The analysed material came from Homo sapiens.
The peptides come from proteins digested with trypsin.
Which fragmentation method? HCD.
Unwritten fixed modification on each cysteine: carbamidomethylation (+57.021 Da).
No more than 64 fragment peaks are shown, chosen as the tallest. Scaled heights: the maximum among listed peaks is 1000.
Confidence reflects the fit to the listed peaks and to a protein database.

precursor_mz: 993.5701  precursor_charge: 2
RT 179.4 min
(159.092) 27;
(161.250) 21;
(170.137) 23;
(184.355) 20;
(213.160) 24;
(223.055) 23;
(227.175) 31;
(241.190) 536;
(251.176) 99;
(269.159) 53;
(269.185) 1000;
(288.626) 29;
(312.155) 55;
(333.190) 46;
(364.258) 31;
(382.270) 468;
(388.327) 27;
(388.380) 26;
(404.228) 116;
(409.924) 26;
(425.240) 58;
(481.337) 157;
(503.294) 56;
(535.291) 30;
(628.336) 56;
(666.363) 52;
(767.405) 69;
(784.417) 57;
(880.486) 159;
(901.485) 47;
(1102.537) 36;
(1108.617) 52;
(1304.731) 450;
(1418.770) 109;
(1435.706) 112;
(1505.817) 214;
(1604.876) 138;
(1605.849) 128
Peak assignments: 333.190 (y2 +WK); 404.228 (y3 +A); 503.294 (y4 +V); 666.363 (y5 +Y); 767.405 (y6 +T); 880.486 (y7 +L); 1108.617 (y9 +DI); 1304.731 (y11 +PV); 1418.770 (y12 +N); 1505.817 (y13 +S); 1604.876 (y14 +V); 269.185 (b2 +[+42.0106]-LL); 382.270 (b3 +I); 481.337 (b4 +V); 251.176 (b2-18); 364.258 (b3-18); 241.190 (a2); 213.160 (internal-IV); 227.175 (internal-LI); 312.155 (internal-PVD); 425.240 (internal-PVDI); 159.092 (immonium W)
Peptide: [+42.0106]-LLIVSNPVDILTYVAWK (prob. 80%); [+42.0106]-LIIVSNPVDILTYVAWK (prob. 20%)
Mass alone cannot separate the I and L versions.